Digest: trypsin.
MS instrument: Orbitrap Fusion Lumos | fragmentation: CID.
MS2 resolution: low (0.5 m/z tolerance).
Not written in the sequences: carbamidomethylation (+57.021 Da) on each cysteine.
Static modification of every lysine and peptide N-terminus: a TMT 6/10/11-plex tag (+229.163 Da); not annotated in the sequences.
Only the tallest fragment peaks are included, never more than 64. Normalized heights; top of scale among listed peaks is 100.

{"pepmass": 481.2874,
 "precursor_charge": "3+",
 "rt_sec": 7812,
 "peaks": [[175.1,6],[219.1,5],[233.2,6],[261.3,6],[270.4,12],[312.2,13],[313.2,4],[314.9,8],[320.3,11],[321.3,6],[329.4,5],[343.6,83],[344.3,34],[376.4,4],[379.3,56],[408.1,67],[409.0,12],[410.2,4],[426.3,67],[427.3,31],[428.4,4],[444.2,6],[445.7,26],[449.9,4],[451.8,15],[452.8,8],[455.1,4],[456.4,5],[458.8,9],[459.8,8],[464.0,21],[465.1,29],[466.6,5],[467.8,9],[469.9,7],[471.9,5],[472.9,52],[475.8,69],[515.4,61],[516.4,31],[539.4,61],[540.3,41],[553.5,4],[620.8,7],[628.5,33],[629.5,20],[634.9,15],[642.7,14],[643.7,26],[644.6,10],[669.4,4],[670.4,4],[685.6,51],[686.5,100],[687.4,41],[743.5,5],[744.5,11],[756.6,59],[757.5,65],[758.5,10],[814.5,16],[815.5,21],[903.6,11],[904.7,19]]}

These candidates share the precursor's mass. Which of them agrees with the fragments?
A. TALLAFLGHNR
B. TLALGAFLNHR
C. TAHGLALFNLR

Candidate B.

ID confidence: firm
Assigned peaks: y1 at 175.1, y4^2+ at 270.4, y2 at 312.2, b4^2+ at 314.9, b5^2+ or y5^2+ at 343.6, y7^2+ at 408.1, y3 at 426.3, b2 at 444.2, b3 at 515.4, y4 at 539.4, b4 at 628.5, y5-17 at 669.4, b5 at 685.6, y5 at 686.5, y5 iso1 at 687.4, b6 at 756.6, y6 at 757.5, y6 iso1 at 758.5, y7 at 814.5, b7 at 903.6